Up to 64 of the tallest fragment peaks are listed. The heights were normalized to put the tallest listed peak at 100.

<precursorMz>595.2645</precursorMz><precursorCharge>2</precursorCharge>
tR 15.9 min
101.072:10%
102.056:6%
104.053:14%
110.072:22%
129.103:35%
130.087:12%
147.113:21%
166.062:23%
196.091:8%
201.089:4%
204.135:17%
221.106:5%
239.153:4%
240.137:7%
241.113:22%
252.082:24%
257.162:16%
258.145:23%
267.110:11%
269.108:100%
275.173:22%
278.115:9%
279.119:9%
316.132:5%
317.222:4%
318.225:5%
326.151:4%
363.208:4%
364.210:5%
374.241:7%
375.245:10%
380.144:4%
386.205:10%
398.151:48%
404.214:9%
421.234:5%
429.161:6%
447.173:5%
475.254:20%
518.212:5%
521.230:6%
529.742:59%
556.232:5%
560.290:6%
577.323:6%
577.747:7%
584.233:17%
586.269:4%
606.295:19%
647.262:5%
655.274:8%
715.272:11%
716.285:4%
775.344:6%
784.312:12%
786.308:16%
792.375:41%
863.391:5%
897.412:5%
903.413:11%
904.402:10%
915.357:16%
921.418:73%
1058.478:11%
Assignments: 147.113 (y1+); 275.173 (y2+); 404.214 (y3+); 475.254 (y4+); 606.295 (y5+); 792.375 (y6+); 921.418 (y7+); 1058.478 (y8+); 529.742 (y8++); 269.108 (b2+); 398.151 (b3+); 584.233 (b4+); 715.272 (b5+); 786.308 (b6+); 915.357 (b7+); 129.103 (y1-H2O+); 130.087 (y1-NH3+); 257.162 (y2-H2O+); 258.145 (y2-NH3+); 386.205 (y3-H2O+); 775.344 (y6-NH3+); 903.413 (y7-H2O+); 521.230 (y8-NH3++); 380.144 (b3-H2O+); 241.113 (a2+); 556.232 (a4+); 201.089 (AE internal); 267.110 (HE internal); 316.132 (EW internal); 429.161 (EWM-H2O internal); 447.173 (EWM internal); 518.212 (EWMA internal); 101.072 (Q immonium); 102.056 (E immonium); 104.053 (M immonium); 110.072 (H immonium)
First choice: MHEWMAEQK
Reliability: confident
Could also be: none
PTMs: none
Chemical formula: C51H76N14O15S2
Precursor mass error: +7.4 ppm
Explained intensity: 77%
Bond coverage: 8 of 8
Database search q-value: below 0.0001
Protein: NADH-quinone oxidoreductase subunit D (nuoD, A0A4P6HLG8)
Measured neutral mass: 1188.514 Da
Residues whose order the peaks leave open: none

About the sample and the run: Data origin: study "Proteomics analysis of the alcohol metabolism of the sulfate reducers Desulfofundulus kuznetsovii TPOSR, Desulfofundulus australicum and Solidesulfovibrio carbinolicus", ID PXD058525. Sample conditions: material: cells; genotype: wild type; treatment: electron donor: methanol; dose: 20 mM; medium: sulfate basal medium with cobalt and vitamin B12; time: mid-exponential phase. The protease used was trypsin. Note that the data were acquired on Orbitrap Exploris 480 with HCD fragmentation.